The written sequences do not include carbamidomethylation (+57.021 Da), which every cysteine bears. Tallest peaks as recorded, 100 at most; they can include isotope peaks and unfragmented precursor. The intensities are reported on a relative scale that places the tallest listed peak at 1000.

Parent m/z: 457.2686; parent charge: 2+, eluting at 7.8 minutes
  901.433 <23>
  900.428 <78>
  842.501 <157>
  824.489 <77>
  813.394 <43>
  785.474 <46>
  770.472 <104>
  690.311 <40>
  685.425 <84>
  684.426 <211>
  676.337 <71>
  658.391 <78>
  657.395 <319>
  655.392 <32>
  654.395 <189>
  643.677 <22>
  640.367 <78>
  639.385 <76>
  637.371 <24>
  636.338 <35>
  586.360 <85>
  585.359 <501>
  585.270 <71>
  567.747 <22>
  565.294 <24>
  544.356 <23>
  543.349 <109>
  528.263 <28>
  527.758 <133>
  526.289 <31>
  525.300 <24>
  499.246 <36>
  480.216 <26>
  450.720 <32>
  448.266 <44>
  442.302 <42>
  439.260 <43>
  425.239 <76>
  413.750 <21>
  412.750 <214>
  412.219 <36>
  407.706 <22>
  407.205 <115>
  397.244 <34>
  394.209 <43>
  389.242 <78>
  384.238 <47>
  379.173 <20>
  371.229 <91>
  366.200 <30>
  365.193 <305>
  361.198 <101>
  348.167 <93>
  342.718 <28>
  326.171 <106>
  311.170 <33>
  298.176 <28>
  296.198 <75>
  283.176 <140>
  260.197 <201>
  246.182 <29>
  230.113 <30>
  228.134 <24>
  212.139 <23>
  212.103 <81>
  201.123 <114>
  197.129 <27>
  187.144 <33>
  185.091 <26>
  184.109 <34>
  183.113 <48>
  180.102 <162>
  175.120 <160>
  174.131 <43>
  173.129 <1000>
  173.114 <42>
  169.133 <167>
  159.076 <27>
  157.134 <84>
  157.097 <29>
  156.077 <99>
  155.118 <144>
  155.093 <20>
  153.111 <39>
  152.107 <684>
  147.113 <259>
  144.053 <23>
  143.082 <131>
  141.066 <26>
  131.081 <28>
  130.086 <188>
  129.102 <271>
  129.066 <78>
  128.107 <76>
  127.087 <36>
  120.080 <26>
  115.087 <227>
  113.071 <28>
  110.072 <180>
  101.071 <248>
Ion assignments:
- 101.071: a2+
- 129.066: b2+
- 129.102: y1-H2O+
- 130.086: y1-NH3+
- 147.113: y1+
- 212.103: b3-H2O+
- 230.113: b3+
- 260.197: y2+
- 311.170: b4-H2O+
- 342.718: y5++
- 371.229: y3-H2O+
- 384.238: y6-H2O++
- 389.242: y3+
- 397.244: int. TVK(cr)
- 412.750: y7-H2O++
- 425.239: int. VK(cr)E
- 448.266: precursor-H2O++
- 525.300: b5+
- 526.289: int. TVK(cr)E
- 585.359: y4+
- 586.360: y4+ 13C
- 636.338: b6-H2O+
- 684.426: y5+
- 685.425: y5+ 13C
- 785.474: y6+
- 824.489: y7-H2O+
- 842.501: y7+
Best hit: AGTVK(cr)EIK - 0.90
Mods: crotonylation on K5
Matched intensity: 33%
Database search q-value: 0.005
Protein: Dihydrolipoyllysine-residue acetyltransferase component of pyruvate dehydrogenase complex (aceF, P06959)
Organism: Escherichia coli
Precursor neutral mass: 912.523 Da

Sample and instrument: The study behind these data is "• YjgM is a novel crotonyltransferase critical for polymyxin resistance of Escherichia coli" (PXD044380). The material is from Escherichia coli. Sample details: material: whole-cell protein; genotype: wild type; extract: crotonyl-lysine peptide enrichment. Peptides were generated by digestion with trypsin. Mass spectrometer Q Exactive, fragmentation HCD.